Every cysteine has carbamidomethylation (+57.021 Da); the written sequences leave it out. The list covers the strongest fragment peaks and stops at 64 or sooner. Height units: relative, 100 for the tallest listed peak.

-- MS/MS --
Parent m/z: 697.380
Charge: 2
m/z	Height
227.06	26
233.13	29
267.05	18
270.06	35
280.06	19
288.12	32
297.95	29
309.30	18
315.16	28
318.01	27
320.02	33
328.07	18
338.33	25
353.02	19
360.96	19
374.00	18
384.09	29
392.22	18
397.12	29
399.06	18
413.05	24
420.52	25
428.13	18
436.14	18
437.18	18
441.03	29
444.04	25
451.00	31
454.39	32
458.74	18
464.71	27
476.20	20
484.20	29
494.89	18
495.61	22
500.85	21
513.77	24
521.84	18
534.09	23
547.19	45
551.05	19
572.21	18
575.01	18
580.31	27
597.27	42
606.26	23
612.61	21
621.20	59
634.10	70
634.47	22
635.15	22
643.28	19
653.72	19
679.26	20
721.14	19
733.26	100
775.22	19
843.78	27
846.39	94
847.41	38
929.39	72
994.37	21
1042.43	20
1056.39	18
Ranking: {"SSLLM[Oxidation]LVSAMIGR": "98%"}
Modified residues: oxidation on M5; Molecular formula: C59H108N16O18S2; Theoretical neutral mass: 1392.7469 Da; Explained intensity: 24%; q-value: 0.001; Observed mass: 1392.745 Da; Stretches of unproven order: S1-L3, L4-M5, M10-R13
Fragment annotation:
270.06: b3-H2O
288.12: b3
328.07: y3-NH3
476.20: y4
547.19: y5
634.10: y6
643.28: b6-H2O
733.26: y7
846.39: y8

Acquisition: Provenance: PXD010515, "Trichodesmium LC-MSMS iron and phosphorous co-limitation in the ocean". The sample under study is from Trichodesmium erythraeum IMS101. Trichodesmium erythraeum IMS101 was grown under replete, iron-limited, phosphorus-limited and Fe/P co-limited conditions. Cell lines had been selected under 380 or 750 ppm CO2 for about 7 years. The study compares label-free proteomes across nutrient and CO2 treatments with three biological replicates each. Experimental condition: strain: IMS101. Protease for the digest: trypsin. The instrument was Orbitrap Fusion. MS2 resolution: low (0.5 m/z tolerance).